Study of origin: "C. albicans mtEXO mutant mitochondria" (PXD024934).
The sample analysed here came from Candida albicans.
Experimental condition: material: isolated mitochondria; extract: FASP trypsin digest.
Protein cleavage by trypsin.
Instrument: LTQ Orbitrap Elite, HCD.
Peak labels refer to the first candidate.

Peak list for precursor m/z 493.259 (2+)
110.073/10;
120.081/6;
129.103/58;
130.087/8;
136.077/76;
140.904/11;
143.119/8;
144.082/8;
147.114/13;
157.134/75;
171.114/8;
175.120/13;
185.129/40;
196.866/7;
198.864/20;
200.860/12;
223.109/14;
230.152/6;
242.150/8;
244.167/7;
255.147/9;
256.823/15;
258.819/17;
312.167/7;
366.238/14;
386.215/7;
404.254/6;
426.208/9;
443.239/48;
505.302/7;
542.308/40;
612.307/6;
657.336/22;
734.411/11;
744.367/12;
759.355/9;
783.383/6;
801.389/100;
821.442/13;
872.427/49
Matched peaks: 175.12 -> y1 +R; 386.22 -> y4 +GGP; 443.24 -> y5 +G; 542.31 -> y6 +V; 657.34 -> y7 +D; 744.37 -> y8 +S; 801.39 -> y9 +G; 872.43 -> y10 +A; 185.13 -> b2 +LA; 242.15 -> b3 +G; 255.15 -> y2-NH3; 312.17 -> y3-NH3; 426.21 -> y5-NH3; 783.38 -> y9-H2O; 157.13 -> a2
Match: LAGSDVGGGPR (firm)
Modifications: none
Theoretical neutral mass: 984.4989 Da
Share of listed intensity explained: 55%
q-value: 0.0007
Protein match: Dolichyl-phosphate-mannose--protein mannosyltransferase 2 (PMT2, Q5ADM9)
Residues: 333-343
Protein's organism: Candida albicans
Stretches of unproven order: G8-P10